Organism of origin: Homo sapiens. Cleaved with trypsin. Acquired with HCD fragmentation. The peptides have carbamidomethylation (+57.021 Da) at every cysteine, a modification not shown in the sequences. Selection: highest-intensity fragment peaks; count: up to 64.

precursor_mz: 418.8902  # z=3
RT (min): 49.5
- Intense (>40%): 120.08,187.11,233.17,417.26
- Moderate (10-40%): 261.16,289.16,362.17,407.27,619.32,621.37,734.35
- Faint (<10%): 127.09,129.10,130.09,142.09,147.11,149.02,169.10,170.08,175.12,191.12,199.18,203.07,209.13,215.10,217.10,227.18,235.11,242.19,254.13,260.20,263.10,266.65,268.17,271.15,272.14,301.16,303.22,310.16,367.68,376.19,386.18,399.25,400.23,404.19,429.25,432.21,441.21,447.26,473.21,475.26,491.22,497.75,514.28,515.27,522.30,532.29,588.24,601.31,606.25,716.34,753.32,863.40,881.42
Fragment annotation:
immonium F: 120.08
y1-H2O: 129.10
y1-NH3: 130.09
y1: 147.11
LL-CO internal: 199.18
DS internal: 203.07
y3^2: 209.13
LL internal: 227.18
a2: 233.17
FD-CO internal: 235.11
b2: 261.16
FD internal: 263.10
y4^2: 266.65
NR internal: 271.15
y5-H2O^2: 301.16
y2: 303.22
y5^2: 310.16
y6^2: 367.68
LFD internal: 376.19
N[+0.9840]NR internal: 386.18
y3-H2O: 399.25
y3-NH3: 400.23
y3: 417.26
y7-H2O^2: 432.21
y7^2: 441.21
SN[+0.9840]NR internal: 473.21
y8^2: 497.75
y4-H2O: 514.28
y4: 532.29
y5-H2O: 601.31
y5: 619.32
y6-H2O: 716.34
y6: 734.35
y7-H2O: 863.40
y7: 881.42
Ranking:
1. FLLFDSN[+0.9840]NRK, probability 99%
PTMs: deamidation on N7
Formula: C57H87N15O17
Theoretical neutral mass: 1253.6404 Da
Explained intensity: 65%